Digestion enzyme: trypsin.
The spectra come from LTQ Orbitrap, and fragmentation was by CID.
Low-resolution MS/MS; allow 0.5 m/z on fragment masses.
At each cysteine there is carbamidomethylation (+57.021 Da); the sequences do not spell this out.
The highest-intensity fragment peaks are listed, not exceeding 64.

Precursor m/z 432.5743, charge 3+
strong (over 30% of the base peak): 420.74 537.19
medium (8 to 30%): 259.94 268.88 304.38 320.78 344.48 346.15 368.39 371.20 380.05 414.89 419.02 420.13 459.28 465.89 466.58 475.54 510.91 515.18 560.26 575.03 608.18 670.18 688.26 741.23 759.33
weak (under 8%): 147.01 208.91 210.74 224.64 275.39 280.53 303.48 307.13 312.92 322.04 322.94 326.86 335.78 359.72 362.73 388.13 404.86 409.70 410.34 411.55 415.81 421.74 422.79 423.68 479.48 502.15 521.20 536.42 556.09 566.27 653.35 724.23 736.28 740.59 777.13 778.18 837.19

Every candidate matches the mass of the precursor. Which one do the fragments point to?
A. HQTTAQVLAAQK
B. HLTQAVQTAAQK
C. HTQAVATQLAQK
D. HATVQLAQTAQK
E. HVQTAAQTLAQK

Answer: E (HVQTAAQTLAQK).

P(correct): 99%
Ion assignments:
ion	m/z
y1+	147.01
y3+	346.15
y4+	459.28
y5+	560.26
y6+	688.26
y6++	344.48
y7+	759.33
y7++	380.05
b5+	537.19
b6+	608.18
b7+	736.28
b8++	419.02
b9++	475.54
y7-H2O++	371.20
y9++ or b9-H2O++	466.58